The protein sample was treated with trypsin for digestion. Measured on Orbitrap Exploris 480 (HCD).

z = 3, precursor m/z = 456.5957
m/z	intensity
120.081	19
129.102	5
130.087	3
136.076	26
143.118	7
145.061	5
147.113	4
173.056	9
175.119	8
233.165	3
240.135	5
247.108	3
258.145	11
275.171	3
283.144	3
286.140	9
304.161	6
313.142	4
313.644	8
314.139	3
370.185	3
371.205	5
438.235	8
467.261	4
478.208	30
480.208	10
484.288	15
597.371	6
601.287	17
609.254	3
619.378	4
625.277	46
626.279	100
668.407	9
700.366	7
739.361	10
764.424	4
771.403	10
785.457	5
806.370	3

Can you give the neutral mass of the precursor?
In daltons, 1366.765, from (m/z − 1.00728) × 3.

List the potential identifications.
{"KNQLLAVYYQK": 0.99}

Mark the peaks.
129.102 y1-H2O+, 130.087 y1-NH3+, 136.076 imm(Y), 147.113 y1+, 258.145 y2-NH3+, 275.171 y2+, 371.205 b3+, 438.235 y3+, 467.261 b4-NH3+, 484.288 b4+, 597.371 b5+, 668.407 b6+, 700.366 y5+, 771.403 y6+

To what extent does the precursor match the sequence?
Calculation gives m/z 456.5942, hence an error of +3.2 ppm.

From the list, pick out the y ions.
y1, y2, y3, y5 and y6.

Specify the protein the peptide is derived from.
histidine kinase (Celly_2692, F0RAE6, Cellulophaga lytica), residues 354 to 364.

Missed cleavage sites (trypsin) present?
1 left uncut: after K1.